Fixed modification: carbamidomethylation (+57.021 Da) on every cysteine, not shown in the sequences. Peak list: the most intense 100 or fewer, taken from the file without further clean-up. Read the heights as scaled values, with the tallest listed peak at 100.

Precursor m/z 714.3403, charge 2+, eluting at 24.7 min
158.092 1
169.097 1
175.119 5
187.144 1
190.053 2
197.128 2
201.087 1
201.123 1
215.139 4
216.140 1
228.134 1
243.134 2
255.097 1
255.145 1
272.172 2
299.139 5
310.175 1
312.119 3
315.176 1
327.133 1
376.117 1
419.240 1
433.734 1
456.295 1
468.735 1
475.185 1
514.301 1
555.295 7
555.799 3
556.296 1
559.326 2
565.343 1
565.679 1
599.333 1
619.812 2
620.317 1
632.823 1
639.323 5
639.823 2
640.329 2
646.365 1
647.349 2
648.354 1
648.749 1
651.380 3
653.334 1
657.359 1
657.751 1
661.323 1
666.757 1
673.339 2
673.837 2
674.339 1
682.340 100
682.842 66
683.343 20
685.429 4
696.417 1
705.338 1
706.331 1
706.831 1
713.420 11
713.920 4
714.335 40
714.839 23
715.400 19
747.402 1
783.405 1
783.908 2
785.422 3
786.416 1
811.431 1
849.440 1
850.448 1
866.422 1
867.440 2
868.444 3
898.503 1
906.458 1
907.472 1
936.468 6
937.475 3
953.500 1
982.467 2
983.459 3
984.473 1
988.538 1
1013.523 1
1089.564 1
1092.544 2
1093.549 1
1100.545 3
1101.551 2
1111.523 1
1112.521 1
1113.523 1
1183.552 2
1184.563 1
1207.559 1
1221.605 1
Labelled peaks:
ion	m/z
y1-NH3+	158.092
y1+	175.119
b1+	190.053
b2-CH4SO+	255.097
y2-NH3+	255.145
y2+	272.172
b3-CH4SO+	312.119
b3+	376.117
y3+	419.240
y6++	433.734
y7-NH3++	468.735
b4+	475.185
y9++	555.295
y9++ 13C	555.799
y9++ 13C2	556.296
y10++	619.812
y10++ 13C	620.317
parent-CH4SO++	682.340
parent-CH4SO++ 13C	682.842
parent-CH4SO++ 13C2	683.343
parent-H2O++	705.338
parent++	714.335
parent++ 13C	714.839
y6-NH3+	849.440
y6-NH3+ 13C	850.448
y7-NH3+	936.468
y7-NH3+ 13C	937.475
y7+	953.500
y10-NH3+	1221.605
Peptide matches:
* (+42.01)-M(+15.99)EGVSYQRFPR, secure, 99%
Modified residues: acetylation on the N-terminus and oxidation on M1
Molecular formula: C62H94N18O19S
Theoretical neutral mass: 1426.6663 Da
Explained intensity: 68%
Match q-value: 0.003
Precursor neutral mass: 1426.666 Da
Residues the ladder does not order: Y6-R8

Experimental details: This one is from Nicotiana benthamiana. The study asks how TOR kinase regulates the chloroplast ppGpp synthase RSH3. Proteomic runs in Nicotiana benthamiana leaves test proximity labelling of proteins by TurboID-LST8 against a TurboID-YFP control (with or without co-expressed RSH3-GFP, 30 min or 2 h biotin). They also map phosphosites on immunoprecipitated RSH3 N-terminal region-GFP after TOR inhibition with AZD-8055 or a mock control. The proteins were cleaved with trypsin. Fragmentation: HCD; instrument: Q Exactive.